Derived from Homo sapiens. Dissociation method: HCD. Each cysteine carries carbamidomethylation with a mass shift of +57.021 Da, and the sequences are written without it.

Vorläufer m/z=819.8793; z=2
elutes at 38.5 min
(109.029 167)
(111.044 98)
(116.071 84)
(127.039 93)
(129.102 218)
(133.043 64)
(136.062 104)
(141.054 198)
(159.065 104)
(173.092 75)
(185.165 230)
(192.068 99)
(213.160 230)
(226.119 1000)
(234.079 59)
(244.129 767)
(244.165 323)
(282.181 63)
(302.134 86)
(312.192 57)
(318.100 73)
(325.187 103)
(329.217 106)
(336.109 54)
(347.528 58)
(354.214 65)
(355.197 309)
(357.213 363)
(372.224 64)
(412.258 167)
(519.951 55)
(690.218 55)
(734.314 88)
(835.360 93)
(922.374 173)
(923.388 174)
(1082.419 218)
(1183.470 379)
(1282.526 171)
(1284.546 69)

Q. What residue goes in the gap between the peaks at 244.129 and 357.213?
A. The spacing comes out at 113.084. That corresponds to leucine or isoleucine (L/I), residue mass 113.084.

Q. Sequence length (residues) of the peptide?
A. A total of 15 residues.

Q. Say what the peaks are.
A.
244.165: y2 +PK
372.224: y3 +Q
734.314: y6 +SCD
835.360: y7 +T
1082.419: y9 +CS
1183.470: y10 +T
1282.526: y11 +V
244.129: b3 +GSV
357.213: b4 +L
129.102: y1-18
354.214: y3-18
355.197: y3-17
226.119: b3-18
329.217: a4
185.165: VL-28 internal
213.160: VL internal
133.043: imm(C(cam))

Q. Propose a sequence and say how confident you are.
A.
- GSVLVTCSTSCDQPK: 99%

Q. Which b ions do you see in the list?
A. b3 and b4.